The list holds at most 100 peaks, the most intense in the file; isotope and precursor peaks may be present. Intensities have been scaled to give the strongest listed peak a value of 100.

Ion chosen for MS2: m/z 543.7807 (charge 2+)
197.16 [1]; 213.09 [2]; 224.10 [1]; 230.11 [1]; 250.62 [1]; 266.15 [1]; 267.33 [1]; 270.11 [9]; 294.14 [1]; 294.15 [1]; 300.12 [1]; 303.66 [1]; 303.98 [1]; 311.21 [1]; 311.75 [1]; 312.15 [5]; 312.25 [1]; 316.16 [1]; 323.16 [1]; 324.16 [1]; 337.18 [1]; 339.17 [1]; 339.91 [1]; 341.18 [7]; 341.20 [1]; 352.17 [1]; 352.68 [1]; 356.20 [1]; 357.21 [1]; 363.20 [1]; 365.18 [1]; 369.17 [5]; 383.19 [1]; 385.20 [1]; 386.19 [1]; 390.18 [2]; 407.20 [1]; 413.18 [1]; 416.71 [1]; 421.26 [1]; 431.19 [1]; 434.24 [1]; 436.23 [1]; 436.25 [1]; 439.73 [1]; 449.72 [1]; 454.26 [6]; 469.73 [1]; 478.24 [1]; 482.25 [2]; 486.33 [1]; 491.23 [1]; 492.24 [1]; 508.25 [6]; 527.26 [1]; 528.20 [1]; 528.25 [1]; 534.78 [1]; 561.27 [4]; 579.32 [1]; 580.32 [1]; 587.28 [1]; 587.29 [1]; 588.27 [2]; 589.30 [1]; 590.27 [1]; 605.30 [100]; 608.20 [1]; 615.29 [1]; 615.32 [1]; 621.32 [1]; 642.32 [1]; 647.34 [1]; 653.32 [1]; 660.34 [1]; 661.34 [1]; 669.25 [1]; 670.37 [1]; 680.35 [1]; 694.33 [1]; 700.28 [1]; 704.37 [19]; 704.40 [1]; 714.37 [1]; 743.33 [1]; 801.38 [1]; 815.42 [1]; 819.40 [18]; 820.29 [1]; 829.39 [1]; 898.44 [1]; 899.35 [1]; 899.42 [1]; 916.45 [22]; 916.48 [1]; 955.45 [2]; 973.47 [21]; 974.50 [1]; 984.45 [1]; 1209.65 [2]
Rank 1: VEGPVPEGFR, high, 90%
Mods: none | Calculated monoisotopic mass: 1085.5506 Da | Precursor mass error: -3.4 ppm | Matched intensity: 51% | Bonds covered: 3 of 9 | Protein: TATA-box binding protein associated factor, RNA polymerase I subunit C (TAF1C, A0AAA9RTB5) | Location: 782-791 | Protein's organism: Bos taurus | Precursor neutral mass: 1085.547 Da
Interpreted peaks:
- y5-18(2+), 294.15
- b4-18, 365.18
- b4, 383.19
- int(PEGF), 431.19
- a5, 454.26
- b5, 482.25
- y4, 508.25
- p-18(2+), 534.78
- y5-18, 587.29
- y5-17, 588.27
- y5, 605.30
- y6, 704.37

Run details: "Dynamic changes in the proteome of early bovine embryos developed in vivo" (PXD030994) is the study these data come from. The sample was taken from Bos taurus. Protease for the digest: trypsin. Recorded on timsTOF Pro.